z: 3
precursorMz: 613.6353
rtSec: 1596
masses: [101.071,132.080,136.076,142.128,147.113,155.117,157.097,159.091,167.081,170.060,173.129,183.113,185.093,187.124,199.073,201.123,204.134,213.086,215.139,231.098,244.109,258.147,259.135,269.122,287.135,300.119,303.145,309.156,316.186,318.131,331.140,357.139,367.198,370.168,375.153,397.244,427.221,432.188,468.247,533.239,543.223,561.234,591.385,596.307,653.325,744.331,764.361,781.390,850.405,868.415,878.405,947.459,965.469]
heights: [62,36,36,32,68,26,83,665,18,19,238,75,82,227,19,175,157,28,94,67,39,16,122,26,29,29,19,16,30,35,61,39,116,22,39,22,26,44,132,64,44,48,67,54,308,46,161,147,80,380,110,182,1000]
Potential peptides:
#1 VTITESGWPSQGQTYGK	near certain, 99%
Modified residues: none
Elemental formula: C81H123N21O28
Precursor mass error: -0.3 ppm
Matched intensity: 82%
Cleavages seen: 10 of 16
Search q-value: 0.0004
Precursor neutral mass: 1837.884 Da
Marked peaks: [(101.071, "Imm-Q"), (136.076, "Imm-Y"), (147.113, "y1"), (157.097, "int PS-CO"), (159.091, "Imm-W"), (167.081, "int PS-H2O"), (173.129, "a2"), (183.113, "b2-H2O"), (185.093, "int PS"), (201.123, "b2"), (204.134, "y2"), (213.086, "int TE-H2O"), (215.139, "int TI"), (231.098, "int TE"), (244.109, "int GW"), (269.122, "int GQT-H2O"), (287.135, "int GQT"), (300.119, "int TES-H2O"), (316.186, "int TIT"), (318.131, "int TES"), (331.140, "int SGW"), (367.198, "y3"), (375.153, "int TESG"), (397.244, "b4-H2O"), (468.247, "y4"), (596.307, "y5"), (653.325, "y6"), (764.361, "y7-NH3"), (781.390, "y7"), (850.405, "y8-H2O"), (868.415, "y8"), (947.459, "y9-H2O"), (965.469, "y9")]

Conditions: The enzyme used for digestion was trypsin.